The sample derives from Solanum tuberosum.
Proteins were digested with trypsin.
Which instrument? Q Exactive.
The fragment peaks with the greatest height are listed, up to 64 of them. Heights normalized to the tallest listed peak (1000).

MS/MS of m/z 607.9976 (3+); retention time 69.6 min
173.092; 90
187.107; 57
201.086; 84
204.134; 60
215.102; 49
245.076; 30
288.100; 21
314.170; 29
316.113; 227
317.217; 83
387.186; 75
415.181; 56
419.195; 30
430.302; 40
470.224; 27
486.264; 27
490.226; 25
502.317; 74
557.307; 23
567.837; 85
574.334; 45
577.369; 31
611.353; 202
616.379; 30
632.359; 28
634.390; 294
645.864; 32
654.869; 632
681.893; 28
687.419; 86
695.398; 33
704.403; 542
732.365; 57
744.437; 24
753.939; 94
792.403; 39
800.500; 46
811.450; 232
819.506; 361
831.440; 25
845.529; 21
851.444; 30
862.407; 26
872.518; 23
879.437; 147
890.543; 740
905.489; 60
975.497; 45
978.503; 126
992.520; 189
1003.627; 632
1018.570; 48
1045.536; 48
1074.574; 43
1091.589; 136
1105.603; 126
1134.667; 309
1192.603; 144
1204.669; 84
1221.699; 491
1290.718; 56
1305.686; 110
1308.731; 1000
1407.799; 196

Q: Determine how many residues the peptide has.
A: Its length is 17 residues.

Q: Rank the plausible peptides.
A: AEDVVSSMLAK[Carbamidomethyl]GFILGK (0.90)

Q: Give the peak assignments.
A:
ion	m/z
a2+	173.092
y2-NH3+	187.107
b2+	201.086
y2+	204.134
int. DV	215.102
int. ED	245.076
int. DVV	314.170
b3+	316.113
y3+	317.217
a4+	387.186
b4+	415.181
int. SSML	419.195
y4+	430.302
y9++	502.317
y10++	567.837
y5+	577.369
y11++	611.353
y6+	634.390
y12-H2O++	645.864
y12++	654.869
y13-H2O++	695.398
y13++	704.403
y14++	753.939
y15++	811.450
y7+	819.506
y8+	890.543
y9+	1003.627
y10+	1134.667
y11-NH3+	1204.669
y11+	1221.699
y12-H2O+	1290.718
y12+	1308.731
y13+	1407.799